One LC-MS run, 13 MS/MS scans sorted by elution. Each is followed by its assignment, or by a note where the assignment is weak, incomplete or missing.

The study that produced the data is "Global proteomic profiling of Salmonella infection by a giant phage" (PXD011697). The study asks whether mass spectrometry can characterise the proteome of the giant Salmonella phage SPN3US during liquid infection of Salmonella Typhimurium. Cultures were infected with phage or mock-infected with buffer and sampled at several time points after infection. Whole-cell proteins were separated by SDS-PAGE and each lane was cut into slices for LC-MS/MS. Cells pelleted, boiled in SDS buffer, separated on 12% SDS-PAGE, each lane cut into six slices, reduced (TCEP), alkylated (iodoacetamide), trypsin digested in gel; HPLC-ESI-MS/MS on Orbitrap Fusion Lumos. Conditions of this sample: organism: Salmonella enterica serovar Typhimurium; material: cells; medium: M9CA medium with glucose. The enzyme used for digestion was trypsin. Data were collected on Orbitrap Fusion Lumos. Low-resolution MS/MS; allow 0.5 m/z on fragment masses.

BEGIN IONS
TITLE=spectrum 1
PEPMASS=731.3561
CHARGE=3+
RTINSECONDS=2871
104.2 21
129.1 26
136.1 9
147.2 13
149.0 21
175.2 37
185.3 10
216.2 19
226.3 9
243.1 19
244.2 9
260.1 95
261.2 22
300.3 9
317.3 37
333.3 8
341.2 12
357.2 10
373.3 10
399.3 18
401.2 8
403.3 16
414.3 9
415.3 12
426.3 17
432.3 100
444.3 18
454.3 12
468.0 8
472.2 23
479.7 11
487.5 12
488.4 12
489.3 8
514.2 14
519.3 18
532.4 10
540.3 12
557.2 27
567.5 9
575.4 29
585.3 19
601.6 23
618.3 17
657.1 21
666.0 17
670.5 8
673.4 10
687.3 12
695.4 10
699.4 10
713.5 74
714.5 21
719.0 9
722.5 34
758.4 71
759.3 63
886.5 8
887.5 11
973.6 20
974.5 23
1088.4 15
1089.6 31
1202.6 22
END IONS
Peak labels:
M immonium: 104.2
b2: 129.1
y1: 147.2
y2-H2O or b3-NH3: 226.3
b3: 243.1
y3: 373.3
a5: 399.3
b6-NH3: 557.2
b13++: 567.5
y14++: 687.3
y6-H2O: 695.4
y6: 713.5
y6 isotope: 714.5
y15++: 722.5
Candidate: GANALM[Oxidation]N[Deamidated]GAASSAVGGMINLEPK with an M+2 precursor 65% or GANALM[Oxidation]NGAASSAVGGMIN[Deamidated]LEPK with an M+2 precursor 15% or something else 20%
Neutral mass: 2191.046 Da (M+2 peak)

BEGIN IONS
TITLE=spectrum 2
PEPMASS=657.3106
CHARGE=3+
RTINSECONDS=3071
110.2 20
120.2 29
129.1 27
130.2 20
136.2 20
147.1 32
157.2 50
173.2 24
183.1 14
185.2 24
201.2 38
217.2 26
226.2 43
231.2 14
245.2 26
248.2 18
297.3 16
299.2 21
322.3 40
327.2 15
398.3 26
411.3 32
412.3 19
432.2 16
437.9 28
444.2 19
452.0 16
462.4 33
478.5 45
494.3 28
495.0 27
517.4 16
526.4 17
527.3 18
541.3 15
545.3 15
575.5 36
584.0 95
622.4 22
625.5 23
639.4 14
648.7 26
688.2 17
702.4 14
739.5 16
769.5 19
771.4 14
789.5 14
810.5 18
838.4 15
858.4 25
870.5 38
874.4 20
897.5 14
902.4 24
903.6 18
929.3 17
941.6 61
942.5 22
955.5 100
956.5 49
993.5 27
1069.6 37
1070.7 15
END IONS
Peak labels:
H immonium: 110.2
y1-H2O: 129.1
Y immonium: 136.2
y1: 147.1
a2: 173.2
b2-H2O: 183.1
b2: 201.2
y2-NH3: 231.2
y2: 248.2
y3: 411.3
b9++: 452.0
y8++: 478.5
b6: 625.5
y6: 771.4
y7: 858.4
b9: 902.4
b9 isotope: 903.6
y17++: 929.3
y8: 955.5
y8 isotope: 956.5
Candidate: ISVMGHGM[Dioxidation]GIPSC[Carbamidomethyl]SIYTK 50% or ISVM[Dioxidation]GHGMGIPSC[Carbamidomethyl]SIYTK 35% or something else 15%
Neutral mass: 1968.910 Da

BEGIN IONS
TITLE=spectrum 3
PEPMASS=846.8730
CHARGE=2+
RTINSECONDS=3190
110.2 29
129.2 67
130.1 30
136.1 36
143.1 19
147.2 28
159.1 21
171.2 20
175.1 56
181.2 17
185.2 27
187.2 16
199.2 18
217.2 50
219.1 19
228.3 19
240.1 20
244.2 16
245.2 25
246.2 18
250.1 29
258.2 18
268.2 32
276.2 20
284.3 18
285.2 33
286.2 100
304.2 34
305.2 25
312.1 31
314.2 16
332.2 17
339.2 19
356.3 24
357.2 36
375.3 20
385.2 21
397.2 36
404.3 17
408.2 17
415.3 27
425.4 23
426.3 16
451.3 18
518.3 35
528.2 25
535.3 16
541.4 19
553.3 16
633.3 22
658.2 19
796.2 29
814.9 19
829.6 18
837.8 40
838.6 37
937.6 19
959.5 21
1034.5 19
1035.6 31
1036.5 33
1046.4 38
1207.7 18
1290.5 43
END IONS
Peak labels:
y1-H2O: 129.2
Y immonium: 136.1
y1: 147.2
b2-H2O: 199.2
b2: 217.2
y2-H2O: 258.2
y2 or a3: 276.2
b3-H2O: 286.2
b3: 304.2
a4: 375.3
b4-H2O: 385.2
y3: 404.3
y4: 518.3
y5: 633.3
y6: 796.2
precursor-H2O++: 837.8
y7: 959.5
y8: 1046.4
y10: 1290.5
Candidate: ESSVPFSYYDNQQ[Deamidated]K 95%
Modifications: deamidation on Q13; Formula: C75H105N17O28; Neutral mass: 1691.731 Da

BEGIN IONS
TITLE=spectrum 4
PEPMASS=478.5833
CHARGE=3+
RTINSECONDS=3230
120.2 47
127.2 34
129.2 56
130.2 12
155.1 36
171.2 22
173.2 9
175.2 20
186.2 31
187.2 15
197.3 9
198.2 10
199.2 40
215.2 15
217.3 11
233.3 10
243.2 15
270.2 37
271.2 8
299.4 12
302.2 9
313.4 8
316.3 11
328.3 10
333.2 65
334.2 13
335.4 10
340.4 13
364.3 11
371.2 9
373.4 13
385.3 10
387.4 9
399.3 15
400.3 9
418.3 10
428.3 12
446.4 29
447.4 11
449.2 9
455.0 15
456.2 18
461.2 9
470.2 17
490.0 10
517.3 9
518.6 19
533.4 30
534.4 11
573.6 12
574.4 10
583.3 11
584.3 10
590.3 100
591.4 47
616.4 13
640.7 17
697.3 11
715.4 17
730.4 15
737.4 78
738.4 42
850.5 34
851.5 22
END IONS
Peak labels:
F immonium: 120.2
a2: 127.2
b2: 155.1
y1: 175.2
b3: 270.2
y3: 333.2
a4: 371.2
b4: 399.3
y4-H2O: 428.3
y4: 446.4
y4 isotope: 447.4
b5: 456.2
y9++: 490.0
y10++: 518.6
y5: 533.4
y5 isotope: 534.4
y6: 590.3
y6 isotope: 591.4
y12++: 640.7
y7: 737.4
y7 isotope: 738.4
y8: 850.5
y8 isotope: 851.5
Candidate: [Delta:H(2)C(2)]-AGDEGKLFGSIGTR 85% or something else 15%
Modifications: an acetaldehyde adduct on the N-terminus; Neutral mass: 1432.728 Da

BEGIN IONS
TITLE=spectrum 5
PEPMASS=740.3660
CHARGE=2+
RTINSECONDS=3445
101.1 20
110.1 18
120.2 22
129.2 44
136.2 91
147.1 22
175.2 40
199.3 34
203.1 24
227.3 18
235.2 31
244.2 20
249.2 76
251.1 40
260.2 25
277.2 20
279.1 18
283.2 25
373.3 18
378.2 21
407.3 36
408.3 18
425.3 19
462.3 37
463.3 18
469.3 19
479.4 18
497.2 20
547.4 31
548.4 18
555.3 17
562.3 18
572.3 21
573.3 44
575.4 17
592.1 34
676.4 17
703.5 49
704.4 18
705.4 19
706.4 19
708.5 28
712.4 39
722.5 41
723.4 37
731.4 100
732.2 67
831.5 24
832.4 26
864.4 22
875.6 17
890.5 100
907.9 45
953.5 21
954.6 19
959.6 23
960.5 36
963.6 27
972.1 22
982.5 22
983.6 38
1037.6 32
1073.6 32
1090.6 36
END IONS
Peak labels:
y1: 175.2
a2: 251.1
b2: 279.1
b3: 407.3
y4: 462.3
y5: 575.4
y6: 703.5
y6 isotope: 704.4
precursor-H2O++: 731.4
y7: 831.5
y8: 960.5
y9: 1073.6
Candidate: FMQLQ[Deamidated]QQISAER 40% or FMQLQQ[Deamidated]QISAER 35% or FMQLQQQ[Deamidated]ISAER 20%
Neutral mass: 1478.717 Da

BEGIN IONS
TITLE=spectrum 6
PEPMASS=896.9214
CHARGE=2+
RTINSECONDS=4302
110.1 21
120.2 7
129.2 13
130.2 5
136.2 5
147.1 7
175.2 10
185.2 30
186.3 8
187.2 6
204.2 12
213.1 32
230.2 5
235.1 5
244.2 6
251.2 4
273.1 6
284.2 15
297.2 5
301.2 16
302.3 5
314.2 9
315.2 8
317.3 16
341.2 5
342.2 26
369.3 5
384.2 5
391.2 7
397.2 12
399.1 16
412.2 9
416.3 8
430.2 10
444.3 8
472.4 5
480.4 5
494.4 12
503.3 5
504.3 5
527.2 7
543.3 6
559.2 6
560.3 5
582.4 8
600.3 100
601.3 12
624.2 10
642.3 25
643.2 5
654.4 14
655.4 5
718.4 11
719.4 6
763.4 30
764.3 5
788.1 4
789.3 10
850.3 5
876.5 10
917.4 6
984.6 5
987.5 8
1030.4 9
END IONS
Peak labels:
F immonium: 120.2
y1-H2O: 129.2
Y immonium: 136.2
y1: 147.1
a2: 185.2
y2: 204.2
b2: 213.1
a3: 314.2
y3: 317.3
b3: 342.2
b4: 399.1
y5: 503.3
b5: 527.2
y6: 600.3
y6 isotope: 601.3
b6-H2O: 624.2
b6: 642.3
b6 isotope: 643.2
y7: 763.4
y7 isotope: 764.3
b7: 789.3
y8: 876.5
b8: 917.4
y9-NH3: 987.5
b9: 1030.4
Candidate: [Delta:H(2)C(2)]-DAEGQDFQLYPGELGK 90%
Modifications: an acetaldehyde adduct on the N-terminus; Neutral mass: 1791.828 Da

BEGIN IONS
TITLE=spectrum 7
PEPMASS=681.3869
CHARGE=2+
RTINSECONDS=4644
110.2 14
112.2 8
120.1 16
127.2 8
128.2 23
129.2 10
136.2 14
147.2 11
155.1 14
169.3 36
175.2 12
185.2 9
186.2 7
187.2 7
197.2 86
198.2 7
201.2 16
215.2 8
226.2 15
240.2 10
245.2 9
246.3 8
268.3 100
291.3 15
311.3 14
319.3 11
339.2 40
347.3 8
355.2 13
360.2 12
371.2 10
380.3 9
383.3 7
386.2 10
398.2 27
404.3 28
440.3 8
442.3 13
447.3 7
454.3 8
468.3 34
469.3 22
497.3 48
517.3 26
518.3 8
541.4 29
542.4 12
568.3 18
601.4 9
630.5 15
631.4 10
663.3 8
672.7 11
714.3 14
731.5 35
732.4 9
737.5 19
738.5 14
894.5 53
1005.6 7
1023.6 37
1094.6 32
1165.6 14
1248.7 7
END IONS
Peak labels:
a1: 112.2
Y immonium: 136.2
y1: 147.2
a2: 169.3
b2: 197.2
a3: 240.2
b3: 268.3
a4: 311.3
b4: 339.2
y3: 347.3
y4-H2O: 386.2
y4: 404.3
a5: 440.3
b5: 468.3
y5: 517.3
y5 isotope: 518.3
y6: 630.5
precursor-H2O++: 672.7
b7-H2O: 714.3
y7: 731.5
y8: 894.5
y9-H2O: 1005.6
y9: 1023.6
y10: 1094.6
y11: 1165.6
Candidate: [Delta:H(2)C(2)]-IGAAEYTILGTVK 85% or something else 15%
Modifications: an acetaldehyde adduct on the N-terminus; Neutral mass: 1360.759 Da

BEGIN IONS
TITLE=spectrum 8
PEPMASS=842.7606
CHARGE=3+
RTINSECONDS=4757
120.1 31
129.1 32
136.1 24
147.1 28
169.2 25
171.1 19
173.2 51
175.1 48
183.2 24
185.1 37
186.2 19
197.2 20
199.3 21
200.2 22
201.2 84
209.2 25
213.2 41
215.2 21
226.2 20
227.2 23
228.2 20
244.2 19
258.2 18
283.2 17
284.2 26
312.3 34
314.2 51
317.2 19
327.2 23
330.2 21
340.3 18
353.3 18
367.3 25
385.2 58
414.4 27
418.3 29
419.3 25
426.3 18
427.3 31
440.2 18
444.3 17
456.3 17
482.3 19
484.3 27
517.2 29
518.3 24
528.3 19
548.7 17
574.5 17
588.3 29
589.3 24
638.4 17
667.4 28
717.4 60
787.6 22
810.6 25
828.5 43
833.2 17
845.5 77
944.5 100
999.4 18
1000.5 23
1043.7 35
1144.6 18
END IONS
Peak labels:
a2: 173.2
y1: 175.1
b2-H2O: 183.2
b2: 201.2
b3: 314.2
b4-H2O: 367.3
b4: 385.2
y3: 418.3
b5: 484.3
y4: 517.2
y5: 588.3
y6: 717.4
b8: 828.5
y7: 845.5
y8: 944.5
y9: 1043.7
y10: 1144.6
Candidate: SILAVTNEPDVDQTVVQQ[Deamidated]AVQDR 60% or SILAVTNEPDVDQTVVQQAVQ[Deamidated]DR 35%
Neutral mass: 2525.260 Da

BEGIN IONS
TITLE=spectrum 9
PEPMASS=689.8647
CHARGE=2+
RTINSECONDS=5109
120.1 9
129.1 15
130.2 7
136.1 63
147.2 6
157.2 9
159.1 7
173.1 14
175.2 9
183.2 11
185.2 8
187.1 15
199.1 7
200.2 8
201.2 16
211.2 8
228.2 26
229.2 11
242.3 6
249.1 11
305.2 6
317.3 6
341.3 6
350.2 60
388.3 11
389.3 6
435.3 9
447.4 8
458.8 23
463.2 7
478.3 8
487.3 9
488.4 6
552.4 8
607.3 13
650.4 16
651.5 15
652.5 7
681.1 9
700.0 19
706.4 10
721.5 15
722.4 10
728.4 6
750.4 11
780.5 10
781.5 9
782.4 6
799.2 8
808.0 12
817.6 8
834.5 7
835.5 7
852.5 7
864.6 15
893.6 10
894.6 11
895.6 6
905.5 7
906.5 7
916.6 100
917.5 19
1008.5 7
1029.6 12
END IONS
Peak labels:
y1-H2O: 129.1
Y immonium: 136.1
y1: 147.2
a2: 159.1
b2: 187.1
b3: 350.2
a4: 435.3
y7++: 458.8
b4: 463.2
y3: 478.3
y4: 607.3
precursor-H2O++: 681.1
y5: 706.4
y7: 916.6
y7 isotope: 917.5
y8: 1029.6
Candidate: GEYLPLVELW[Dioxidation]K 60% or GEYLPIVELW[Dioxidation]K 25%
Neutral mass: 1377.715 Da

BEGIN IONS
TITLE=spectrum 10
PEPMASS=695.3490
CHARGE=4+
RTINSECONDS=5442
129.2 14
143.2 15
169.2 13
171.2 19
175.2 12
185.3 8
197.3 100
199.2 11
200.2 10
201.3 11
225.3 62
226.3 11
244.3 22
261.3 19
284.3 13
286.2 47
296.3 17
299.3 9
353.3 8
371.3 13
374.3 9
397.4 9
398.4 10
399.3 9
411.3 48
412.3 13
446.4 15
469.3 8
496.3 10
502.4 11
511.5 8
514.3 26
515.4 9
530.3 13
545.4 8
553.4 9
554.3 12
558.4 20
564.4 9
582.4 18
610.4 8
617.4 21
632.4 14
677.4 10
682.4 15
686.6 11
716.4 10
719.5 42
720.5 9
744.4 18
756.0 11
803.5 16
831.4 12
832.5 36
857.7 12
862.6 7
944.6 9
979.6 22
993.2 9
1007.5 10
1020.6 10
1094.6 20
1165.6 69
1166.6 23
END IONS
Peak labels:
y1-H2O: 129.2
a2: 143.2
b2: 171.2
y2: 261.3
b3: 286.2
a4: 371.3
y3: 374.3
b5-H2O: 496.3
y4: 502.4
b5: 514.3
b5 isotope: 515.4
b17+++: 610.4
y5: 617.4
b7: 682.4
y6: 716.4
y7: 803.5
y15++: 862.6
b18-H2O++: 979.6
y9: 1007.5
Candidate: [Delta:H(2)C(2)]-SGDIDPAIIFHLHDTLGM[Oxidation]SVDQINK 90%
Modifications: an acetaldehyde adduct on the N-terminus and oxidation on M18; Neutral mass: 2777.367 Da

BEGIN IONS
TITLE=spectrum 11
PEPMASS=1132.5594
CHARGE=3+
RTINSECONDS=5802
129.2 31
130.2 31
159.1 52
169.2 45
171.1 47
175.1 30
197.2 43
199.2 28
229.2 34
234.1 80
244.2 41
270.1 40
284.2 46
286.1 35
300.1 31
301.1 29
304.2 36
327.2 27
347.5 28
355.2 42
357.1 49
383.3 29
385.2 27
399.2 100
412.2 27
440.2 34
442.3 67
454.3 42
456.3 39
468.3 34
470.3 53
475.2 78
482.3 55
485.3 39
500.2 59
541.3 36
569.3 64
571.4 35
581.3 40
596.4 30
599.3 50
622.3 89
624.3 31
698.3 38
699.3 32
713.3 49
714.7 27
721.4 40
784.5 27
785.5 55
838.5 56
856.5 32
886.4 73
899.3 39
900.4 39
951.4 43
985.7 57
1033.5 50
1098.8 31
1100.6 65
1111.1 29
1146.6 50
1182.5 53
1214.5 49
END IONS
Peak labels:
W immonium: 159.1
b2: 171.1
y2: 234.1
b3: 270.1
b4: 399.2
b5: 456.3
y4: 475.2
b6: 569.3
y5: 622.3
b7: 698.3
y6: 785.5
y7: 886.4
y9: 1100.6
b12: 1182.5
y10: 1214.5
Candidate: AVVEGLEGTLNVPVSDTVNWTNN[Deamidated]VTYM[Oxidation]LQSK 85% or AVVEGLEGTLNVPVSDTVNWTN[Deamidated]NVTYM[Oxidation]LQSK 10%
Modifications: deamidation on N23 and oxidation on M27; Formula: C148H235N37O52S; Neutral mass: 3394.656 Da

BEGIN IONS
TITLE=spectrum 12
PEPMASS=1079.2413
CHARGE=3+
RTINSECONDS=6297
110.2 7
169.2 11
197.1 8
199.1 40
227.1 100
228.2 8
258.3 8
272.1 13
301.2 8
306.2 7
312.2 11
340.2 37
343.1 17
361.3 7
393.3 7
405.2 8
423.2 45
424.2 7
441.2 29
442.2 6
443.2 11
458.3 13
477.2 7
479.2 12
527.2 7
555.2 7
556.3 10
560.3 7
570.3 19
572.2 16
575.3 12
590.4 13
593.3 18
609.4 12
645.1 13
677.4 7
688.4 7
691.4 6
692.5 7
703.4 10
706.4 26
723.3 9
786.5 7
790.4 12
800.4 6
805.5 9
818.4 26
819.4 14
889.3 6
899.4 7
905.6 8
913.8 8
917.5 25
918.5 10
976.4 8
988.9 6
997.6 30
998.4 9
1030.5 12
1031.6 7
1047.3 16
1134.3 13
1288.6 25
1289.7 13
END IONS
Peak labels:
H immonium: 110.2
a2: 199.1
b2: 227.1
a3: 312.2
b3: 340.2
y3: 361.3
b4-H2O: 423.2
b4-H2O isotope: 424.2
b4: 441.2
b4 isotope: 442.2
a5: 560.3
b5-H2O: 570.3
y5: 590.4
y17+++: 609.4
y12++: 645.1
y6: 677.4
b6: 703.4
y7: 790.4
b7-H2O: 800.4
b7: 818.4
b7 isotope: 819.4
b8-H2O: 899.4
y8: 905.6
y17++: 913.8
b8: 917.5
b8 isotope: 918.5
y9: 976.4
y19++: 997.6
b9: 1030.5
b9 isotope: 1031.6
y20++: 1047.3
y12: 1288.6
y12 isotope: 1289.7
Candidate: [Delta:H(2)C(2)]-EALTFDDVLLVPAHSTVLPNTADLSTQLTK 90%
Modifications: an acetaldehyde adduct on the N-terminus; Neutral mass: 3234.702 Da

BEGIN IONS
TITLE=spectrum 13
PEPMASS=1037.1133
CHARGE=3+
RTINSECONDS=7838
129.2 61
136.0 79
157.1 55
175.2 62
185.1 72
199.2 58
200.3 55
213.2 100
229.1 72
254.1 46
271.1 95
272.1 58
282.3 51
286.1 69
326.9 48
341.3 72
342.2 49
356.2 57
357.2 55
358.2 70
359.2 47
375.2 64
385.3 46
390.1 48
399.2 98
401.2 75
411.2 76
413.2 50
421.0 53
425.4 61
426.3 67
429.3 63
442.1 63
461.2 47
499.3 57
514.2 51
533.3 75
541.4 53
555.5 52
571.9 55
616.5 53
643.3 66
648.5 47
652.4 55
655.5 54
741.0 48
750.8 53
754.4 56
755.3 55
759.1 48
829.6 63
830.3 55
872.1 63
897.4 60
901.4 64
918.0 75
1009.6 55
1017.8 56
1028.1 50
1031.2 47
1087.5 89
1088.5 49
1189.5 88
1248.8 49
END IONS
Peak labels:
Y immonium: 136.0
y1: 175.2
a2: 185.1
b2: 213.2
b4: 429.3
y4: 533.3
y5: 648.5
Candidate: VLESPPEDC[Carbamidomethyl]NTPSNRYSGGN[Deamidated]GGGDDMQVR 40% or VLESPPEDC[Carbamidomethyl]NTPSN[Deamidated]RYSGGNGGGDDMQVR 10% or VLESPPEDC[Carbamidomethyl]N[Deamidated]TPSNRYSGGNGGGDDMQVR 10% or something else 40%
Neutral mass: 3108.318 Da